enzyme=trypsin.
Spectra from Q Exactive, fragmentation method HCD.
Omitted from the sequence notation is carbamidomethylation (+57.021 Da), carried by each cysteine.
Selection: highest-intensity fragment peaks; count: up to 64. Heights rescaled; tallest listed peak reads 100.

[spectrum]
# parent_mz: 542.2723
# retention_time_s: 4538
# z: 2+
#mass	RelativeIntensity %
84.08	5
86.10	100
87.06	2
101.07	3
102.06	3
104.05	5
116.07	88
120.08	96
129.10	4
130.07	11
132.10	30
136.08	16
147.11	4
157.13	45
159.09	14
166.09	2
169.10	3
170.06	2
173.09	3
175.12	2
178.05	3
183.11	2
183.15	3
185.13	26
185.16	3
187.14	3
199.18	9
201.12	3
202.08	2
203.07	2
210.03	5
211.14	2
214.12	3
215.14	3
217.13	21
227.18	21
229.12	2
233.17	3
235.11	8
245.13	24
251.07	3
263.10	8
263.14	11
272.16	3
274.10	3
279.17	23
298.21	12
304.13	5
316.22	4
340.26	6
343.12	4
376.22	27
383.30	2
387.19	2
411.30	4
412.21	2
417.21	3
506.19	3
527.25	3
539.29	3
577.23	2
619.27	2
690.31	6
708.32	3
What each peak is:
y1+ 132.10
y2+ 279.17
y3+ 376.22
y4+ 539.29
b2+ 185.13
b3+ 272.16
b4+ 387.19
b7+ 708.32
b6-H2O+ 527.25
b7-H2O+ 690.31
a2+ 157.13
internal LS-H2O 183.11
internal LS 201.12
internal SD 203.07
internal PF-CO 217.13
internal PF 245.13
internal SDA 274.10
L/I immonium 86.10
F immonium 120.08
Y immonium 136.08
Leading candidate: ALSDASYPFI (0.99)
Modified residues: none
Calculated mass: 1082.5284 Da
Error: +1.5 ppm
Share of listed intensity explained: 60%
Precursor neutral mass: 1082.530 Da
Cleavage: one end was not made by the enzyme